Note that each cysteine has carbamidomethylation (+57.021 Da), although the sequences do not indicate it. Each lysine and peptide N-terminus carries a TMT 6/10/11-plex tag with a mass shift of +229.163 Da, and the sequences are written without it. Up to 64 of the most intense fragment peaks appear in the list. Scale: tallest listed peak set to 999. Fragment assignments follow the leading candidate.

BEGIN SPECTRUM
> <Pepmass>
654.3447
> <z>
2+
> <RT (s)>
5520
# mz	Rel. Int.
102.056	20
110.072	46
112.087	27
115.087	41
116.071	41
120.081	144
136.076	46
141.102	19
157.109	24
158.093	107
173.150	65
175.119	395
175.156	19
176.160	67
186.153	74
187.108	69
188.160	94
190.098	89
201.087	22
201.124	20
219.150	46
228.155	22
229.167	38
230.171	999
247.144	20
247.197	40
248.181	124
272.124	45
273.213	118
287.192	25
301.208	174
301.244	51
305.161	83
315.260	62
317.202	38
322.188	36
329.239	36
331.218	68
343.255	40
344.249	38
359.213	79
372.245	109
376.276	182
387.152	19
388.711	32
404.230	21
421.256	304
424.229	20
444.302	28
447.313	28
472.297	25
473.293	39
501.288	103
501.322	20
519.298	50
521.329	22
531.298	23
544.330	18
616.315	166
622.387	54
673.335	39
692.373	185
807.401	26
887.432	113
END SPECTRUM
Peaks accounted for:
- 175.119: y1+ +R
- 322.188: y2+ +F
- 421.256: y3+ +V
- 692.373: y6+ +GVD
- 807.401: y7+ +N[Deamidated]
- 301.208: b1+ +A
- 372.245: b2+ +A
- 501.288: b3+ +E
- 616.315: b4+ +N[Deamidated]
- 673.335: b5+ +G
- 887.432: b7+ +VD
- 157.109: y1-H2O+
- 158.093: y1-NH3+
- 305.161: y2-NH3+
- 404.230: y3-NH3+
- 273.213: a1+
- 344.249: a2+
- 473.293: a3+
- 201.087: int. AE
- 219.150: int. VF-CO
- 247.144: int. VF
- 272.124: int. N[Deamidated]GV
- 387.152: int. N[Deamidated]GVD
- 102.056: E immonium
- 112.087: R-NH3 immonium
- 120.081: F immonium
- 230.171: cleaved tag
Top candidate: AAEN[Deamidated]GVDVFR
Conf.: 0.99
Formula: C54[13C]4H91N14[15N]O19 | Calculated mass: 1306.6720 Da | Bond coverage: 8 of 9 | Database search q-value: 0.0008

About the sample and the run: The digestion used trypsin. Acquired on Q Exactive HF with HCD.